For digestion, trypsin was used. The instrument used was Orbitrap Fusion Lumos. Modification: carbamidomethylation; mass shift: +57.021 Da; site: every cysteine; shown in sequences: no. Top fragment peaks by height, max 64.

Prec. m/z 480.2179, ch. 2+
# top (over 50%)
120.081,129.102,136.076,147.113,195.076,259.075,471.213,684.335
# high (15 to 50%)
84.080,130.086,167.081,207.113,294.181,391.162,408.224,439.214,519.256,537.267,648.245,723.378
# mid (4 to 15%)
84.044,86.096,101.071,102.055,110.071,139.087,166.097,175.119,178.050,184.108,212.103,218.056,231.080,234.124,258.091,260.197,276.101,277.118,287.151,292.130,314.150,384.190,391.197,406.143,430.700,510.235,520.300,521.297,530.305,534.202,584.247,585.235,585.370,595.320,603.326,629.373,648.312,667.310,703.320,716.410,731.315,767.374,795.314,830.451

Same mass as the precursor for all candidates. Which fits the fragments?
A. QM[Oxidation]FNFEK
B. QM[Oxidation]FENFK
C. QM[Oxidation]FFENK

B = QM[Oxidation]FENFK. Matched fragment ions of the b and y series: 4 for A, 6 for B and 4 for C.

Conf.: confident, 99%
Assigned peaks:
- y1, 147.113
- y2, 294.181
- y3, 408.224
- y4, 537.267
- y5, 684.335
- b2, 276.101
- y1-H2O, 129.102
- y1-NH3, 130.086
- y3-NH3, 391.197
- y4-H2O, 519.256
- y5-NH3, 667.310
- y6-CH4SO, 767.374
- b2-CH4SO, 212.103
- b2-H2O, 258.091
- b2-NH3, 259.075
- b3-NH3, 406.143
- b4-H2O, 534.202
- b5-H2O, 648.245
- b6-H2O, 795.314
- a1, 101.071
- precursor-H2O++, 471.213
- int. FE, 277.118
- int. FEN, 391.162
- imm(E-H2O), 84.044
- imm(K-NH3), 84.080
- imm(E), 102.055
- imm(F), 120.081